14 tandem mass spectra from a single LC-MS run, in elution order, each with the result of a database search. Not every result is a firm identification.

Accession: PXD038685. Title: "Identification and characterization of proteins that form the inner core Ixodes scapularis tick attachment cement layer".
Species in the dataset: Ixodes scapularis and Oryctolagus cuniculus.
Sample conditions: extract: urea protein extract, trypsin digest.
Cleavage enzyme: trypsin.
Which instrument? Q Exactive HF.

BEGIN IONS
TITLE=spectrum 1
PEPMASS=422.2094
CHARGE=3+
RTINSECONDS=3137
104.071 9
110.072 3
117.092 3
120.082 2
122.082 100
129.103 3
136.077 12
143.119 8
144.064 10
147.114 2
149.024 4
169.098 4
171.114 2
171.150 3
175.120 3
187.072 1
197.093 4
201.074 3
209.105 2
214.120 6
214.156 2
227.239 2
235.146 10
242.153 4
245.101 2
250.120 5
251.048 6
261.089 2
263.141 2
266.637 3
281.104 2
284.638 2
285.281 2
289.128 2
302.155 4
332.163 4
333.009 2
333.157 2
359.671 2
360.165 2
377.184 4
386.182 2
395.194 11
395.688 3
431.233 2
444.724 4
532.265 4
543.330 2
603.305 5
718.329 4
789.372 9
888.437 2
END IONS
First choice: VNYVADAHGYR - 99%
Elemental formula: C56H81N17O17; Bonds covered: 7 of 10; From protein: Cuticle protein, putative (IscW_ISCW016311, B7P5Q6); Observed mass: 1263.606 Da
Fragment annotation: imm(Y) 136.08, y7 2+ 395.19, y7 789.37, b2 214.12, y5 603.31, y5 2+ 302.16, b3 377.18, y8 2+ 444.72, y6 718.33, b2-NH3 197.09, y4 532.27, imm(H) 110.07, y4 2+ 266.64, y1 175.12, y6 2+ 359.67, y8 888.44, y7-H2O 2+ 386.18

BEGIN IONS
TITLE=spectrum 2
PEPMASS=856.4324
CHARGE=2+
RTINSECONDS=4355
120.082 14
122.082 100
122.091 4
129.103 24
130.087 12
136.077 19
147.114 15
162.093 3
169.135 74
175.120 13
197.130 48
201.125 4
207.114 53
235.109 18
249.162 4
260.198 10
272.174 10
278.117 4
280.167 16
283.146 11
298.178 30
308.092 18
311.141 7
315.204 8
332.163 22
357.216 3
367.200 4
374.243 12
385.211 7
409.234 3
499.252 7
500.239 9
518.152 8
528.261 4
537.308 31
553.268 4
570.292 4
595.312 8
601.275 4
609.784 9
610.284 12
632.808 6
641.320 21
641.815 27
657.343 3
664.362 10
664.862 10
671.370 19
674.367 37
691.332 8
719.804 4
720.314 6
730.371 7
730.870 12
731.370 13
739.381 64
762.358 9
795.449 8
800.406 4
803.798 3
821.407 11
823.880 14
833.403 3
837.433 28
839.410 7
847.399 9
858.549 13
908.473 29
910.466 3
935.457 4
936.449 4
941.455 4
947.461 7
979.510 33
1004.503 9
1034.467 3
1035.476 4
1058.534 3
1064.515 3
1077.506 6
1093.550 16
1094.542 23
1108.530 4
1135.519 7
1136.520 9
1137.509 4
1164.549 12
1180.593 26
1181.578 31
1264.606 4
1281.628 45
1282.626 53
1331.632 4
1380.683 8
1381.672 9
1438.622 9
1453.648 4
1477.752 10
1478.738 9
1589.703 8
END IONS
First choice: SFPVTSNAAYHYNIK - 99%
Elemental formula: C79H114N20O23; Bonds covered: 13 of 14; From protein: Putative vitellogenin-1 (A0A4D5RGV6); Observed mass: 1710.850 Da
Fragment annotation: y13 2+ 739.38, a2 207.11, y11 isotope 1282.63, y11 1281.63, y5 674.37, y8 979.51, y4 537.31, int(PVT) 298.18, y7 908.47, y6 837.43, y10 1180.59, y1-H2O 129.10, b3 332.16, y11 2+ 641.32, imm(Y) 136.08, b2 235.11, int(PVT-H2O) 280.17, y9 1093.55, y1 147.11, imm(F) 120.08, y13-NH3 2+ isotope 731.37, y3 374.24, y1-NH3 130.09, y13-NH3 2+ 730.87, y13 1477.75, y2 260.20, int(PVTS) 385.21, y13-H2O 2+ 730.37, int(PVTSN) 499.25, y11-NH3 2+ 632.81, y11-NH3 1264.61, int(HYNI) 528.26, int(PVTSNA) 570.29, y3-NH3 357.22, y5-NH3 657.34

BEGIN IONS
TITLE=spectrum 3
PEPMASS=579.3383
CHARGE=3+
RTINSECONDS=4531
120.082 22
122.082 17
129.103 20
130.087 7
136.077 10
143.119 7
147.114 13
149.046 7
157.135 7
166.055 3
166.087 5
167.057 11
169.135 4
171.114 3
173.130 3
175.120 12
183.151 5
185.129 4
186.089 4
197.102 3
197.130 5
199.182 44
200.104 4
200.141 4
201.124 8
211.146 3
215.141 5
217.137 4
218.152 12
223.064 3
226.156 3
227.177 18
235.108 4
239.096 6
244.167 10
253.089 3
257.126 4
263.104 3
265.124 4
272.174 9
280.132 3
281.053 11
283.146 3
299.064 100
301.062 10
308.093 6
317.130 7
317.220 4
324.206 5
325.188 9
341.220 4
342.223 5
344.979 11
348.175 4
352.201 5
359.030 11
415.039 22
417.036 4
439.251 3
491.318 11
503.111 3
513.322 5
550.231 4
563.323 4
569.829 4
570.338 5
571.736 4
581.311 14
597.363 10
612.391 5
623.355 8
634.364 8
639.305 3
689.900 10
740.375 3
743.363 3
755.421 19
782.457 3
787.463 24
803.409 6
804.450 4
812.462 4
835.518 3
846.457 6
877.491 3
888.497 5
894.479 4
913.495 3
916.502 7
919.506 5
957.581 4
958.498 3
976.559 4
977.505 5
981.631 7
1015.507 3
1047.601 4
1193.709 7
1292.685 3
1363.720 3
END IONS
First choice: LLMGQPDLRPQVAVAK - 99%
Elemental formula: C77H134N22O21S; Bonds covered: 8 of 15; Observed mass: 1734.993 Da
Fragment annotation: a2 199.18, y1-H2O 129.10, y14 2+ 755.42, b2 227.18, y1 147.11, y2 218.15, y9 2+ 491.32, y13 2+ 689.90, y5 2+ 244.17, y11 2+ 597.36, int(PQV) 325.19, y2-NH3 201.12, y1-NH3 130.09, int(MGQ) 317.13, y11 1193.71, y9 981.63, y2-H2O 200.14, y3 317.22, int(VAVA) 341.22

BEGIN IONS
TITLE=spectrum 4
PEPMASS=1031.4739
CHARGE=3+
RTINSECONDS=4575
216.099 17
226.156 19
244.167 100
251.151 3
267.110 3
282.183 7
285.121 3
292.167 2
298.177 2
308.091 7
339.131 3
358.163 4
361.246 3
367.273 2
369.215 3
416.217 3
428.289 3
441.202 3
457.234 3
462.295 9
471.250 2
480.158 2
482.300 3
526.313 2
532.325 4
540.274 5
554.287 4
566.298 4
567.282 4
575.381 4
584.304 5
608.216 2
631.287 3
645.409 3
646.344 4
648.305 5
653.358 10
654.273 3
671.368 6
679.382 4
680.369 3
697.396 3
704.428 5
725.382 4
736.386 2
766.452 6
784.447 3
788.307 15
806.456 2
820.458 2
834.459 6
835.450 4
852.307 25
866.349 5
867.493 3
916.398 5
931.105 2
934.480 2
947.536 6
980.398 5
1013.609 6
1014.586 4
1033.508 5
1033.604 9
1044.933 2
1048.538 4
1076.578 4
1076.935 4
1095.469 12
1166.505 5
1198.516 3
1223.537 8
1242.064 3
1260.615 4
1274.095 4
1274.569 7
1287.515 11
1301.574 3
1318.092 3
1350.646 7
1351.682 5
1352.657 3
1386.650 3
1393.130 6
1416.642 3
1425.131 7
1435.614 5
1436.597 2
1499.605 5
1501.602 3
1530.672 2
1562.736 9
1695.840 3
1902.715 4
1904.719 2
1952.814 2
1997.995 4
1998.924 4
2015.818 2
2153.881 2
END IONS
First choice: NTSPLAIHIEC(cam)NPDGSYKPM(ox)QC(cam)FGDPK - 90%
Elemental formula: C132H202N36O44S3; Bonds covered: 11 of 26; Observed mass: 3091.400 Da
Fragment annotation: y2 244.17, y2-H2O 226.16, b2 216.10, y9 1095.47, b14 1562.74, b25 2+ 1425.13, b12 1350.65, int(PLA) 282.18, b8 834.46, b9 947.54, y8-H2O 980.40, int(PDGSYK) 648.31, b6 584.30, b6-NH3 567.28, b7-H2O 679.38, int(PLAIH) 532.33, b6-H2O 566.30, b10 1076.58, b3-H2O 285.12, y20 2+ 1198.52, y24-H2O 2+ 1386.65, b7-NH3 680.37, b7 697.40, int(SPLA) 369.22, int(PLAIHI) 645.41, y4 416.22, int(SPL) 298.18, a8 806.46, y13 1530.67, int(C(cam)FGD) 480.16

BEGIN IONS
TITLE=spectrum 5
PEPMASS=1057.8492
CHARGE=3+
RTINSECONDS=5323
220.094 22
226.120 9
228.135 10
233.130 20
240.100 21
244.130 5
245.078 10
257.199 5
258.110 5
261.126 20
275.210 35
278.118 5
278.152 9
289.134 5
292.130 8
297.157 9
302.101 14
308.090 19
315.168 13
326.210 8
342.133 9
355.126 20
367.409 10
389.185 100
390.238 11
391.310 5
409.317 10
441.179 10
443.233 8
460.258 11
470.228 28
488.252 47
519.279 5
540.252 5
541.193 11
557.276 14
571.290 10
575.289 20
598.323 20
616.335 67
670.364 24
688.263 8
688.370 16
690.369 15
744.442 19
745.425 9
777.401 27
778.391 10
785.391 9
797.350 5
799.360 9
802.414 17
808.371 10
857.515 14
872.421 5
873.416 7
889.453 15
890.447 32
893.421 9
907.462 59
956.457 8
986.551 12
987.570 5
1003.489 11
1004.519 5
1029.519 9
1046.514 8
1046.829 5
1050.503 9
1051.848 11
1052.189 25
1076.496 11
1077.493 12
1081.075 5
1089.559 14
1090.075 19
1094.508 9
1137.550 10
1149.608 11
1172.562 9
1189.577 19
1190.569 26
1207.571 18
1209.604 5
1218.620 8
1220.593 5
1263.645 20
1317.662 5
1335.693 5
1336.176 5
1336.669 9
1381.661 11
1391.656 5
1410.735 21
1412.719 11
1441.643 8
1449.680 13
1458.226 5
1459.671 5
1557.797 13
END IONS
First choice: EQDEGFC(cam)KPSIVSHFFNYEIKPEDKK - 99%
Elemental formula: C143H211N35O45S; Bonds covered: 14 of 25; Observed mass: 3170.526 Da
Fragment annotation: y5 616.34, y2 275.21, int(KPED) 470.23, precursor-NH3 3+ 1052.19, y11 1410.74, b2-H2O 240.10, y5-H2O 598.32, y10 1263.65, b3-H2O 355.13, y6 744.44, y7 857.52, y18 2+ 1089.56, int(DEG) 302.10, y12 1557.80, y8 986.55, precursor-H2O 3+ 1051.85, y9 1149.61, b5-H2O 541.19, y3 390.24, int(PED) 342.13, b14-NH3 2+ 799.36, b6-H2O 688.26, y4 519.28, y2-H2O 257.20, b23 2+ 1391.66, y22 2+ 1335.69, b13-H2O 1459.67, y18-NH3 2+ 1081.08, b2 258.11

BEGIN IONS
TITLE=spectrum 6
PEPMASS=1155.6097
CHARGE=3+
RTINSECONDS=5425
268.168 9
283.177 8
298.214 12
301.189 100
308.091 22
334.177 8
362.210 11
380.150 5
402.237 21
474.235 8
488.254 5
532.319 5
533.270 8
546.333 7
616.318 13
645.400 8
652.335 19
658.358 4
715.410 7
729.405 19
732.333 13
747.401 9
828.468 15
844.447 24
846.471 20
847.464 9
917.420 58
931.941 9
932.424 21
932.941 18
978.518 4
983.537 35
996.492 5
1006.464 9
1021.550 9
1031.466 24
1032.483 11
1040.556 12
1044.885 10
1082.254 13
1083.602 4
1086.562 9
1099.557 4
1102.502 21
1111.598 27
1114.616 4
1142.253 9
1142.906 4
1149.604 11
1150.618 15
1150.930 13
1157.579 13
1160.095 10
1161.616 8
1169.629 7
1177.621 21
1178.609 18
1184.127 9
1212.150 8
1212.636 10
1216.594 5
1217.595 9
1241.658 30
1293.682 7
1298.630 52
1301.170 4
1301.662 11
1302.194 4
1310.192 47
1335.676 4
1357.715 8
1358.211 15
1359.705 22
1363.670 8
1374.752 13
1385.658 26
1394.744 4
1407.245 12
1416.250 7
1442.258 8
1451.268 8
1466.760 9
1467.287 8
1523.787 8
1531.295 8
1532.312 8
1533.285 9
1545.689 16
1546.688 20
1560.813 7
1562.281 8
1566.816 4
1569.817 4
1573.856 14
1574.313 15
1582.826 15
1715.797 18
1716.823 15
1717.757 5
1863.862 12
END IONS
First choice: YGLAGATLVHGAPSVSVRPGAAYGLGYGAVSYTPGK - 90%
Elemental formula: C158H242N42O46; Bonds covered: 18 of 35; From protein: Uncharacterized protein (8025896, B7P7W2); Observed mass: 3463.807 Da
Fragment annotation: y3 301.19, y27 2+ 1310.19, b10 983.54, y26 2+ 1241.66, b12 1111.60, y28 2+ 1359.71, y24 2+ 1177.62, y4 402.24, b9 846.47, b8-H2O 729.41, y6 652.34, b9-H2O 828.47, b33-NH3 2+ 1574.31, b29 2+ isotope 1358.21, b33 2+ 1582.83, b7-H2O 616.32, y34 3+ 1082.25, b11 1040.56, b30 2+ 1407.25, y27-NH3 2+ 1301.66, precursor-H2O 3+ 1149.60, y12 1212.64, y30 2+ 1466.76, b8 747.40, b3 334.18, b32 2+ 1532.31, y3-H2O 283.18, b29 2+ 1357.72, b32-NH3 2+ 1523.79, b31-NH3 2+ 1442.26, b26 2+ 1212.15, b6 533.27, b27 2+ 1293.68, y29 2+ 1416.25, b15 1394.74, y27-H2O 2+ 1301.17, y11 1099.56, a12 1083.60

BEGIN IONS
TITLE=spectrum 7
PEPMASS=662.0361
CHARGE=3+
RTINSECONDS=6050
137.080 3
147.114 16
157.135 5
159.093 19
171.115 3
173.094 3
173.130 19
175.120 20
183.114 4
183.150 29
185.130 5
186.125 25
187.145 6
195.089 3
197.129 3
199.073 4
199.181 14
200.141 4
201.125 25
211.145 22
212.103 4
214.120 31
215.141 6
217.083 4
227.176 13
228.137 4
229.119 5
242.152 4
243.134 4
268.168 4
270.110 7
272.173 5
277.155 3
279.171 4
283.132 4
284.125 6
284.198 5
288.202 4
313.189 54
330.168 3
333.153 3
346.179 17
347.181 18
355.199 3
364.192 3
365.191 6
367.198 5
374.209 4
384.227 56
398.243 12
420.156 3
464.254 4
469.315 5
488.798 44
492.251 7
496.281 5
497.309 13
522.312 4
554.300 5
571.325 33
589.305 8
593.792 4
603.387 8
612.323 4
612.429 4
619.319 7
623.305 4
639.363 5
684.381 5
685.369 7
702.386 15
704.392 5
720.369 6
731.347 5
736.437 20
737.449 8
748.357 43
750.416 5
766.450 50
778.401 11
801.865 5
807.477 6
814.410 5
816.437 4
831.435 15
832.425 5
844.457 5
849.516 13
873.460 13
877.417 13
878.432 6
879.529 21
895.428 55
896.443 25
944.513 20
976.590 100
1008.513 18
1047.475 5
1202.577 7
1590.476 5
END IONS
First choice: KM(ox)TLEEFLPIYSQIKK - 99%
Elemental formula: C92H150N20O26S; Bonds covered: 8 of 15; Observed mass: 1983.086 Da
Fragment annotation: y8 976.59, b7 895.43, b3-CH4SO 313.19, y6 766.45, y8 2+ 488.80, b6 748.36, y7 879.53, b8-CH4SO 944.51, b8 1008.51, int(IYS-H2O) 346.18, y1 147.11, b7-CH4SO 831.44, int(PIYSQI) 702.39, b7-H2O 877.42, int(PIYSQ) 589.31, y5 603.39, b5 619.32, int(IYSQ) 492.25, a6 720.37, int(PIY) 374.21, int(IYS) 364.19

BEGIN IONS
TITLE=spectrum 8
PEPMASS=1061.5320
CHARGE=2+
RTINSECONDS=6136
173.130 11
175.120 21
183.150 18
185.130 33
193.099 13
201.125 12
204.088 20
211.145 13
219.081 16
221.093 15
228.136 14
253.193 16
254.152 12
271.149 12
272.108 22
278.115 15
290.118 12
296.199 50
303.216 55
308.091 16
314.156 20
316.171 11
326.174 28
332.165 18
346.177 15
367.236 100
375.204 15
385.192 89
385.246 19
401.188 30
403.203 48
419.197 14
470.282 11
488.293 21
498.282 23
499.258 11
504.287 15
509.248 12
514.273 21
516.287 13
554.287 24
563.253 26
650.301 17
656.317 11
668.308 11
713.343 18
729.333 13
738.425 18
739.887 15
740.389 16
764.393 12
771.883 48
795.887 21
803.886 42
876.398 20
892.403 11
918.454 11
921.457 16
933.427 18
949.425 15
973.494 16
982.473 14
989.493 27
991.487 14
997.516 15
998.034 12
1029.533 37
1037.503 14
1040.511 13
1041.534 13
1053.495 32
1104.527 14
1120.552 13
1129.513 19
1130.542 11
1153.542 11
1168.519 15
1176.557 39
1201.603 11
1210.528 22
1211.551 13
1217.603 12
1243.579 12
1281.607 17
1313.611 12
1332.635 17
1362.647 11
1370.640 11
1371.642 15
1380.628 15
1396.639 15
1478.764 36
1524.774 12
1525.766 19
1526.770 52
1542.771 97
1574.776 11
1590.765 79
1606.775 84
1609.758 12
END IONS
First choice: IAMSIPIDIDAGM(ox)NM(ox)VDRK - 99%
Elemental formula: C88H152N24O30S3; Bonds covered: 9 of 18; From protein: Putative vitellogenin-1 (A0A4D5RFE2); Observed mass: 2121.049 Da
Fragment annotation: y14-CH4SO 1542.77, b4-H2O 385.19, y14 1606.78, y2 303.22, b4 403.20, y14-CH4SO 2+ 771.88, y14 2+ 803.89, precursor-CH4SO 2+ 1029.53, b2 185.13, y9 1053.50, int(PID) 326.17, y9-CH4SO 989.49, int(PIDID) 554.29, b5-H2O 498.28, int(AMS-H2O) 272.11, a5 488.29, int(MSI-H2O) 314.16, int(MSI) 332.17, y11 1281.61, y12-CH4SO 1332.64, y12 1396.64, y10 1168.52, b5 516.29, y11-CH4SO 1217.60, int(AMS) 290.12, b3 316.17, y8-CH4SO 918.45

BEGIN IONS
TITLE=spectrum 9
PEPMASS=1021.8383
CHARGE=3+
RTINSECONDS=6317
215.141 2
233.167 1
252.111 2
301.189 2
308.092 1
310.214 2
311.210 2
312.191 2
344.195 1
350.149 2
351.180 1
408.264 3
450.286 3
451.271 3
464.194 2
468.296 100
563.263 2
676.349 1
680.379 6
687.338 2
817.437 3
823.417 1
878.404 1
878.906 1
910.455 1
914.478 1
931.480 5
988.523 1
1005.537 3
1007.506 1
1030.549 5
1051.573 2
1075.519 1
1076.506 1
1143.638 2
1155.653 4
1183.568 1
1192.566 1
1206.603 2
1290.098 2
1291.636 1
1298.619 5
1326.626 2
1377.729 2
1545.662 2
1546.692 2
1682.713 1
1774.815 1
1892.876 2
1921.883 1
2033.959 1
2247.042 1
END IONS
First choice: LTLFDNPLHC(cam)DC(cam)SLSFIVNHPDPPVR - 90%
Elemental formula: C136H207N37O40S2; Bonds covered: 10 of 25; From protein: Secreted protein, putative (IscW_ISCW015203, B7QNY5); Observed mass: 3062.493 Da
Fragment annotation: y4 468.30, y6 680.38, y8 931.48, b22 2+ 1298.62, y9 1030.55, y4-H2O 450.29, y4-NH3 451.27, y7 817.44, b2 215.14, b3-H2O 310.21, y10 1143.64, int(NHPD) 464.19, int(HPD) 350.15, y12 1377.73, b9 1051.57, b22-NH3 2+ 1290.10, b11 1326.63, b6-NH3 687.34, int(NH) 252.11, b15-H2O 2+ isotope 878.91, b20 2+ 1192.57, b20-H2O 2+ 1183.57, b15-H2O 2+ 878.40, int(VNH) 351.18, b17 2033.96

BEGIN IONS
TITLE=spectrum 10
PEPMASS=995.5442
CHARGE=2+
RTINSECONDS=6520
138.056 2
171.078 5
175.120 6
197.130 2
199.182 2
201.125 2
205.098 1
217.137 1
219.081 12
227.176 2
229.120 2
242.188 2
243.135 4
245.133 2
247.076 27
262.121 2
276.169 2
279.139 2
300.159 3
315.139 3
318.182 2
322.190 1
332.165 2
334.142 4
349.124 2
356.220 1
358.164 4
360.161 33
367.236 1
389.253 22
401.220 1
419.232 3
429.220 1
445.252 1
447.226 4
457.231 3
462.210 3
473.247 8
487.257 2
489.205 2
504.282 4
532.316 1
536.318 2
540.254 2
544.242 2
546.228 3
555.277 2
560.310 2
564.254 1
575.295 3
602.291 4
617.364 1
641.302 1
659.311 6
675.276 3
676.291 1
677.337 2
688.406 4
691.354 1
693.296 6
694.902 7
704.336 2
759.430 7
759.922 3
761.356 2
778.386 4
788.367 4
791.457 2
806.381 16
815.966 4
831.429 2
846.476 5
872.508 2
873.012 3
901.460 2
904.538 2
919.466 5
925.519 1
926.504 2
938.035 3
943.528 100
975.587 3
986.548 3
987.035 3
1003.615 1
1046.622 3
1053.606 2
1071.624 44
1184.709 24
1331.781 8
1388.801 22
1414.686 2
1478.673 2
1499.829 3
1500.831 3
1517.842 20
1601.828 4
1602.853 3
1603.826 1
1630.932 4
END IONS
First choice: DMLIEGFIKPSAAIDLTR - 99%
Elemental formula: C89H148N22O27S; Bonds covered: 16 of 17; From protein: Vitellogenin domain-containing protein (IscW_ISCW004526, B7PH02); Observed mass: 1989.074 Da
Fragment annotation: y9 943.53, y10 1071.62, b3 360.16, b2 247.08, y11 1184.71, y3 389.25, y13 1388.80, y14 1517.84, b7 806.38, a2 219.08, b4 473.25, y12 1331.78, y13 2+ 694.90, b6 659.31, y1 175.12, b8 919.47, y8 846.48, int(IEGF) 447.23, int(EGF) 334.14, a7 778.39, y6 688.41, y15 1630.93, int(IE) 243.14, b7-H2O 788.37, y4 504.28, b5 602.29, y15 2+ 815.97, b15 1601.83, int(IEG) 300.16, y14-H2O isotope 1500.83, precursor-NH3 2+ 987.04, y14-H2O 1499.83, y17 2+ 938.04, y16 2+ isotope 873.01, precursor-H2O 2+ 986.55, a3 332.17, int(IK) 242.19, int(ID-CO) 201.13, y16 2+ 872.51, y4-NH3 487.26, int(LI) 227.18, y9-NH3 926.50, y10 2+ 536.32, int(ID) 229.12, int(LI-CO) 199.18, int(ML) 245.13, int(GFI) 318.18, y10-H2O 1053.61, b8-H2O 901.46, y2 276.17, int(PSAAID) 555.28, b6-H2O 641.30, int(LIE) 356.22, y9-H2O 925.52, y5 617.36, int(ML-CO) 217.14, a4 445.25, int(GF) 205.10

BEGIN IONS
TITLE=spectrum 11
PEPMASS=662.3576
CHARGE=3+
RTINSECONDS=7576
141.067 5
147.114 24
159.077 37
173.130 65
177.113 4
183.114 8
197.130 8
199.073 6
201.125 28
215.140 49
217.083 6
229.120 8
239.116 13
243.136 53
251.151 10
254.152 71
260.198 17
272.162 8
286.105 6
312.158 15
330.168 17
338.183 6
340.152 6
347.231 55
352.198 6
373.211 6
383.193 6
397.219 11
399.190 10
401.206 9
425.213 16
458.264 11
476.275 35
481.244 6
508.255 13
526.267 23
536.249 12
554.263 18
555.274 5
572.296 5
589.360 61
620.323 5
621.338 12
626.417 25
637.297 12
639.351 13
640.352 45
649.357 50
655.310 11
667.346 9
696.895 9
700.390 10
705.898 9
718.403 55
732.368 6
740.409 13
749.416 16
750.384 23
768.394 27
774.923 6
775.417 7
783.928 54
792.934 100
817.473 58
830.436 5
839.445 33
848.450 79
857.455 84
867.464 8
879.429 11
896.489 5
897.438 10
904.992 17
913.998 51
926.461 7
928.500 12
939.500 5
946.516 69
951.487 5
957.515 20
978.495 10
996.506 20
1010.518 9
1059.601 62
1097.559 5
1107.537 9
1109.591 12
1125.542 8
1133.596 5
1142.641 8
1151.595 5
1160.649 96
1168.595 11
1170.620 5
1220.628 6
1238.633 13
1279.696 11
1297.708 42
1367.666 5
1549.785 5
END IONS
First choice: ASLESSLHTLEVEIESLK - 99%
Elemental formula: C86H145N21O32; Bonds covered: 17 of 17; Observed mass: 1984.051 Da
Fragment annotation: y14 2+ 792.93, y10 1160.65, y15 2+ 857.46, y15-H2O 2+ 848.45, b3-H2O 254.15, y8 946.52, int(SL-CO) 173.13, y9 1059.60, y5 589.36, y7 817.47, y6 718.40, y3 347.23, y14-H2O 2+ 783.93, int(LE) 243.14, y16 2+ 914.00, y11 2+ 649.36, int(TL) 215.14, y11-H2O 2+ 640.35, y11 1297.71, b2 159.08, y4 476.28, int(SL) 201.13, y1 147.11, y17 2+ 957.52, y16-H2O 2+ 904.99, y2 260.20, int(SLE) 330.17, y13 2+ 749.42, int(SLE-H2O) 312.16, y13-H2O 2+ 740.41, int(HT) 239.12, y8-H2O 928.50, y11-H2O 1279.70, b11 1168.60, y4-H2O 458.26, int(LH) 251.15, y6-H2O 700.39, b4 401.21, y12-H2O 2+ 696.90, y12 2+ 705.90, int(SL-H2O) 183.11, y10-H2O 1142.64, int(EV) 229.12, b3 272.16, int(TL-H2O) 197.13, b9 926.46, a4 373.21, int(SLH) 338.18, int(ES-H2O) 199.07, int(HTLE) 481.24, b4-H2O 383.19, int(ES) 217.08, int(LHT) 352.20, b2-H2O 141.07

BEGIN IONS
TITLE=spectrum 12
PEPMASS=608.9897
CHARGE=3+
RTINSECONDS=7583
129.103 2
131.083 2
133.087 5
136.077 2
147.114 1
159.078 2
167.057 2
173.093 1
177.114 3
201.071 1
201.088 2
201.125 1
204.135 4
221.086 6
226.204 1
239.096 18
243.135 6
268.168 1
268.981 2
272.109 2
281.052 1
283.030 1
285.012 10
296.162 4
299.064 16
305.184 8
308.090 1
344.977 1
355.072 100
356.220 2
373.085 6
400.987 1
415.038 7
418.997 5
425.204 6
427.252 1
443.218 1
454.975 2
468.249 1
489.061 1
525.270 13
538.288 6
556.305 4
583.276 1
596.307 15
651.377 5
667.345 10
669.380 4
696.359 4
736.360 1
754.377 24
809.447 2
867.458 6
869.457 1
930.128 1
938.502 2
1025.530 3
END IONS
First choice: EALELIMSAISAAGYTGK - 99%
Elemental formula: C80H133N19O27S; Bonds covered: 15 of 17; From protein: Enolase (A0A4D5RG18); Observed mass: 1823.947 Da
Fragment annotation: y8 754.38, y6 596.31, y5 525.27, y7 667.35, y3 305.18, b4-H2O 425.20, y9 867.46, b5-H2O 538.29, b6-H2O 651.38, y2 204.14, b5 556.31, b6 669.38, b3-H2O 296.16, y11 1025.53, b2 201.09, int(LEL) 356.22, y10 938.50, imm(Y) 136.08, y1-H2O 129.10, b4 443.22, b8-H2O 869.46, a2 173.09, y4 468.25, y8-H2O 736.36, y1 147.11

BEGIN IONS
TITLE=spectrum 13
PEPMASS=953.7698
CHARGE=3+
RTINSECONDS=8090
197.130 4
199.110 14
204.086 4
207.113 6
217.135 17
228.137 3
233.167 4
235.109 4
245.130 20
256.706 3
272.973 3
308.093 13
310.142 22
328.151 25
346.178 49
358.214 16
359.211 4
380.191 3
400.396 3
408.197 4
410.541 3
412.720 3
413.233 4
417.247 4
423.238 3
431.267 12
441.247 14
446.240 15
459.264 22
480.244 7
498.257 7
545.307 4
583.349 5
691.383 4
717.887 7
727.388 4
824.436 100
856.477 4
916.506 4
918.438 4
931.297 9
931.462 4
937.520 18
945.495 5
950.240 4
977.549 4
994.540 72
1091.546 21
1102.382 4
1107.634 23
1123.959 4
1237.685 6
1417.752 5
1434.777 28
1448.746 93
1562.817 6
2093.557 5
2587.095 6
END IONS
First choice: SFMM(ox)DGDMSM(ox)FLPTEIGLPFYLER - 25% or SFMMDGDM(ox)SM(ox)FLPTEIGLPFYLER - 25% or SFM(ox)MDGDMSM(ox)FLPTEIGLPFYLER - 25%
Same sequence; the site is what is uncertain.
Observed mass: 2858.288 Da
Fragment annotation (top candidate): y6 824.44, y8 994.54, y12 1434.78, int(PTE) 328.15, y9 1107.63, int(FLPT) 459.26, int(PTE-H2O) 310.14, y7 937.52, int(FLP) 358.21, b8 931.30, int(PTEIG) 498.26, y12 2+ 717.89, a2 207.11, y12-NH3 1417.75, y3 417.25, y5 727.39, y9-H2O 2+ 545.31, b2 235.11, int(M(ox)FL) 408.20, y6 2+ 412.72

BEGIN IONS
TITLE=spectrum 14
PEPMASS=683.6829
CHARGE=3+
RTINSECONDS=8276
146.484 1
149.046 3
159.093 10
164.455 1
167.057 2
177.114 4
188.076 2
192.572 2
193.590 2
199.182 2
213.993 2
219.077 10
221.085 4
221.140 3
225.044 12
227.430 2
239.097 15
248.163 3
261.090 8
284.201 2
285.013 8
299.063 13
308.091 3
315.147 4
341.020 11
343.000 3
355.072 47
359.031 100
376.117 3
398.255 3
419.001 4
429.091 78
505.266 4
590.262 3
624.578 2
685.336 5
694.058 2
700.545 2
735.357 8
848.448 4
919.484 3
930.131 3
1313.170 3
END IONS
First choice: MEDIITLWQALTEAADTK - 90%
Elemental formula: C90H145N21O31S; Bonds covered: 7 of 17; Observed mass: 2048.027 Da
Fragment annotation: imm(W) 159.09, y7 735.36, b2 261.09, b6-H2O 685.34, y8 848.45, y5 505.27, y2 248.16, b3 376.12, y9 919.48